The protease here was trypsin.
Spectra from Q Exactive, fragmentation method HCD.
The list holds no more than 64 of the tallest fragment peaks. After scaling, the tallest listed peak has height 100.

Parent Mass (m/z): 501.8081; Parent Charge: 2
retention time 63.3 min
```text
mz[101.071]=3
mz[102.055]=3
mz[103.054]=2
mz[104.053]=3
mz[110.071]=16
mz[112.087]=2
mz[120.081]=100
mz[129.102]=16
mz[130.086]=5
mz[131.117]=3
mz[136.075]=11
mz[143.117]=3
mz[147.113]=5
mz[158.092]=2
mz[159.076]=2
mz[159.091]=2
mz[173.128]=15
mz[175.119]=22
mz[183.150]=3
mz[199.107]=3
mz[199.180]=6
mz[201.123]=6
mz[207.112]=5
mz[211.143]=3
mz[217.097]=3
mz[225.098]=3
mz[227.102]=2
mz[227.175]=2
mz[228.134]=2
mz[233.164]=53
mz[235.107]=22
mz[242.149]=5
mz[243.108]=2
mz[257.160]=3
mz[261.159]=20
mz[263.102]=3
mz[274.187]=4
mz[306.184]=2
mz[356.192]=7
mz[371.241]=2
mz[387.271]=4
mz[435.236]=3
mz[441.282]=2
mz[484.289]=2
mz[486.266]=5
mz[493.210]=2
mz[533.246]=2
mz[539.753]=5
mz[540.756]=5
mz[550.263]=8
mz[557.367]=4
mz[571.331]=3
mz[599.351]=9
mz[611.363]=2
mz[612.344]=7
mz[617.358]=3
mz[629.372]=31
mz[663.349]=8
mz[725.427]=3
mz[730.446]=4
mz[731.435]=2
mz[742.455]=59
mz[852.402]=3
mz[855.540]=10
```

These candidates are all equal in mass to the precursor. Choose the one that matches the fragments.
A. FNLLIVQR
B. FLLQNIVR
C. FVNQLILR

B

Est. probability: 99%
Fragment assignments: 175.119 y1, 274.187 y2, 387.271 y3, 629.372 y5, 742.455 y6, 855.540 y7, 261.159 b2, 158.092 y1-17, 257.160 y2-17, 612.344 y5-17, 725.427 y6-17, 484.289 b4-18, 233.164 a2, 199.180 int. LL-28, 227.175 int. LL, 228.134 int. NI, 242.149 int. LQ, 243.108 int. QN, 356.192 int. LQN, 101.071 Q immonium, 112.087 R-17 immonium, 120.081 F immonium